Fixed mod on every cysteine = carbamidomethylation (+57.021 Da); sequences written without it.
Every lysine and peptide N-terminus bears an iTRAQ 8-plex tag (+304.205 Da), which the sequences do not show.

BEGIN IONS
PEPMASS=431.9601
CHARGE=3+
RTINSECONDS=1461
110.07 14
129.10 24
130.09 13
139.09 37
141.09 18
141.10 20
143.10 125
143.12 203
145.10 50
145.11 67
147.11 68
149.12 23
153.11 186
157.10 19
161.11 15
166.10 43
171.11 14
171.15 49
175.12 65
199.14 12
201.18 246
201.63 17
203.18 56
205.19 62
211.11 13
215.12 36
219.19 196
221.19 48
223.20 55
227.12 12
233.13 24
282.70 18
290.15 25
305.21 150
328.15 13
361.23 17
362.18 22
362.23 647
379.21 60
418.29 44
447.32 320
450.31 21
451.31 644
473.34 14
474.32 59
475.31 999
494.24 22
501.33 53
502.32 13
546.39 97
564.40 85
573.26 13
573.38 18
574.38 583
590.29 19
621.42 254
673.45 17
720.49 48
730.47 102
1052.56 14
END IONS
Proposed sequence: GIVVGIK
Confidence: firm
Theoretical neutral mass: 1292.8641 Da | Error: -4.4 ppm | Intensity explained: 69% | Cleavages seen: 6 of 6 | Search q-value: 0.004 | Observed mass: 1292.858 Da | Order not fixed by the main ion series: none
Annotated peaks: {"129.10": "VG-CO internal", "143.12": "GI-CO internal", "157.10": "VG internal", "171.11": "GI internal", "171.15": "VV-CO internal", "199.14": "VV internal", "282.70": "y2++", "305.21": "tag ion", "362.23": "b1", "447.32": "a2", "451.31": "y1", "475.31": "b2", "546.39": "a3", "564.40": "y2", "574.38": "b3", "621.42": "y3", "673.45": "b4", "720.49": "y4", "730.47": "b5"}

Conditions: Peptides were produced with trypsin as the protease. Instrument = Q Exactive.